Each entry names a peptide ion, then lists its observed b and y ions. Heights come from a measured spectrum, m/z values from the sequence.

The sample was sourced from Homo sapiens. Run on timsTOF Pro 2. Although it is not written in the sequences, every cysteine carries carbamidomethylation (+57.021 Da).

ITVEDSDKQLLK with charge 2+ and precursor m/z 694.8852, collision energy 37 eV
<peaks>
productMz = 373.281 | intensity = 0.821 | assignment = y3
productMz = 629.434 | intensity = 1.000 | assignment = y5
productMz = 744.461 | intensity = 0.379 | assignment = y6
productMz = 831.493 | intensity = 0.872 | assignment = y7
productMz = 888.431 | intensity = 0.664 | assignment = b8
productMz = 946.520 | intensity = 0.564 | assignment = y8
productMz = 1016.490 | intensity = 0.507 | assignment = b9
productMz = 1075.563 | intensity = 0.679 | assignment = y9
productMz = 1129.573 | intensity = 0.557 | assignment = b10
productMz = 1174.631 | intensity = 0.657 | assignment = y10
</peaks>

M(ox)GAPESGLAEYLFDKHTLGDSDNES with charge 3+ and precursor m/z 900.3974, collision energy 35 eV
<peaks>
productMz = 276.101 | intensity = 0.861 | assignment = b3
productMz = 551.194 | intensity = 0.324 | assignment = y5
productMz = 589.229 | intensity = 0.833 | assignment = b6
productMz = 601.768 | intensity = 1.000 | assignment = y11++
productMz = 723.243 | intensity = 0.572 | assignment = y7
productMz = 881.909 | intensity = 0.543 | assignment = b16++
productMz = 959.414 | intensity = 0.370 | assignment = b10
productMz = 1099.498 | intensity = 0.561 | assignment = y20++
productMz = 1212.546 | intensity = 0.676 | assignment = y22++
productMz = 1233.050 | intensity = 0.809 | assignment = b23++
productMz = 1235.561 | intensity = 0.595 | assignment = b12
productMz = 1464.624 | intensity = 0.572 | assignment = y13
</peaks>

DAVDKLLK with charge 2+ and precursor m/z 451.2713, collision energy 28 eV
<peaks>
productMz = 373.281 | intensity = 0.265 | assignment = y3
productMz = 501.376 | intensity = 0.495 | assignment = y4
productMz = 529.262 | intensity = 0.791 | assignment = b5
productMz = 616.403 | intensity = 0.735 | assignment = y5
productMz = 642.346 | intensity = 0.806 | assignment = b6
productMz = 715.471 | intensity = 1.000 | assignment = y6
productMz = 755.430 | intensity = 0.347 | assignment = b7
productMz = 786.508 | intensity = 0.434 | assignment = y7
</peaks>

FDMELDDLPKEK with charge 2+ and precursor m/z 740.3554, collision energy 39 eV
<peaks>
productMz = 263.103 | intensity = 0.635 | assignment = b2
productMz = 394.143 | intensity = 0.645 | assignment = b3
productMz = 404.250 | intensity = 0.355 | assignment = y3
productMz = 501.303 | intensity = 1.000 | assignment = y4
productMz = 523.186 | intensity = 0.345 | assignment = b4
productMz = 614.387 | intensity = 0.315 | assignment = y5
productMz = 636.270 | intensity = 0.490 | assignment = b5
productMz = 729.414 | intensity = 0.305 | assignment = y6
productMz = 751.297 | intensity = 0.425 | assignment = b6
productMz = 844.441 | intensity = 0.880 | assignment = y7
productMz = 866.324 | intensity = 0.690 | assignment = b7
productMz = 957.525 | intensity = 0.415 | assignment = y8
productMz = 1086.568 | intensity = 0.325 | assignment = y9
productMz = 1332.635 | intensity = 0.660 | assignment = y11
</peaks>